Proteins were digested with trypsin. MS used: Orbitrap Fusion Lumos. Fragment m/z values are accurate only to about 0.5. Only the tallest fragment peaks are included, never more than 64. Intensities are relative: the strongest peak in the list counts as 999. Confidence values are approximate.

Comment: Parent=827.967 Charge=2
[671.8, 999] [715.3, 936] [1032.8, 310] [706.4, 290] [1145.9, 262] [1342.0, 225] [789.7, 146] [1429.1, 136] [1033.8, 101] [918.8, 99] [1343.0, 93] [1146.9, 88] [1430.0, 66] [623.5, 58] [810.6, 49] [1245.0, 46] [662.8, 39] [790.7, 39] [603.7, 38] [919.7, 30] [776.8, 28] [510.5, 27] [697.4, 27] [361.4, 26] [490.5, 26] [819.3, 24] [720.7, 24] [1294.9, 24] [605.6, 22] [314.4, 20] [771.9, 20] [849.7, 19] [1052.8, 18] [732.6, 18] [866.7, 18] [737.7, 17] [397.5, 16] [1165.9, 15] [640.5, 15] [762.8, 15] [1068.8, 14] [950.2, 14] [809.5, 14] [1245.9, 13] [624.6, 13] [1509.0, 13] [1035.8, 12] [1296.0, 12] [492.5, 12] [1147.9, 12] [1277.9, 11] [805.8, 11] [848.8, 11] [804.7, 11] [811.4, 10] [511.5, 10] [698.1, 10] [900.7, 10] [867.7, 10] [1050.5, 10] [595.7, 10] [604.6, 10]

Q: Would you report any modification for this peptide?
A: None to report.

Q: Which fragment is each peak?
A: y3 +TLK (361.4); y4 +E (490.5); y5 +L (603.7); y6 +E (732.6); y7 +G (789.7); y8 +E (918.8); y9 +N (1032.8); y10 +L (1145.9); y11 +V (1245.0); y12 +P (1342.0); y12 2+ (671.8); y13 +S (1429.1); y13 2+ (715.3); b3 +LLS (314.4); b5 +PV (510.5); b7 +LN (737.7); b8 +E (866.7); b10 +GE (1052.8); b11 +L (1165.9); b12 +E (1294.9); b14 +TL (1509.0); y12-H2O 2+ (662.8); y13-H2O 2+ (706.4); b6-H2O (605.6); b7-NH3 (720.7); parent-H2O 2+ (819.3); b5 isotope (511.5); y5 isotope (604.6); y7 isotope (790.7); b8 isotope (867.7); y8 isotope (919.7); y9 isotope (1033.8); y10 isotope (1146.9); y11 isotope (1245.9); b12 isotope (1296.0); y12 isotope (1343.0); y13 isotope (1430.0)

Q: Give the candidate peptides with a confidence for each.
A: LLSPVLNEGELETLK
Probability: 99%

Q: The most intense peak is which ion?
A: mz=671.8; ion=y12 2+; description=the last 12 residues (PVLNEGELETLK), charge 2+